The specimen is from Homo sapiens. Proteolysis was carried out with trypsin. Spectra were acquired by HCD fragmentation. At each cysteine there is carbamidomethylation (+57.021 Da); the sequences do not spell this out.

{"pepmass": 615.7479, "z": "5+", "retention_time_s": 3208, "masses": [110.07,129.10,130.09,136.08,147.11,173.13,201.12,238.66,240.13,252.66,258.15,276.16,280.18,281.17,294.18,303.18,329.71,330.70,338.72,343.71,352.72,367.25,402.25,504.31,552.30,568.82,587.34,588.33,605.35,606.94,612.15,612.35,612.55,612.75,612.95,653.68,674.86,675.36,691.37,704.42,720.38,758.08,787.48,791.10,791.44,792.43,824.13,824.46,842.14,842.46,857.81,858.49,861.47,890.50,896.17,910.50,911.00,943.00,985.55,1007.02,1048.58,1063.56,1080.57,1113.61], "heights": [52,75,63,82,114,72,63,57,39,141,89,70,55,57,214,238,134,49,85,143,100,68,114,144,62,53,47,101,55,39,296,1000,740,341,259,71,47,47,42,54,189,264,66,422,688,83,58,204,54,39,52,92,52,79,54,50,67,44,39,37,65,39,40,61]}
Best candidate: RPLHTVVLSLPERVEPDRLLSDYIEK
Probability: 99%
Mods: none
Formula: C138H228N38O41
Calculated monoisotopic mass: 3073.6924 Da
Explained intensity: 81%
Bonds covered: 14 of 25
Observed mass: 3073.703 Da
Matched peaks:
y1: 147.11
y2: 276.16
y4: 552.30
y9^2+: 568.82
y11^2+: 674.86
y16^3+: 653.68
y17^3+: 691.37
y18^3+: 720.38
y19^3+: 758.08
y20^3+: 791.10
y21^3+: 824.13
y22^3+: 857.81
b3: 367.25
b4: 504.31
b4^2+: 252.66
b5: 605.35
b5^2+: 303.18
b6: 704.42
b6^2+: 352.72
b7^2+: 402.25
b23^3+: 896.17
y1-18: 129.10
y1-17: 130.09
y2-18: 258.15
b5-18: 587.34
b5-17: 588.33
b5-18^2+: 294.18
b6-18^2+: 343.71
prec-18^5+: 612.15
prec-17^5+: 612.35
int TV-28: 173.13
int TV: 201.12
H immonium: 110.07
Y immonium: 136.08
prec-17^5+ isotope: 612.55
prec-17^5+ 2nd isotope: 612.75
prec-17^5+ 3rd isotope: 612.95
y11^2+ isotope: 675.36
y20^3+ isotope: 791.44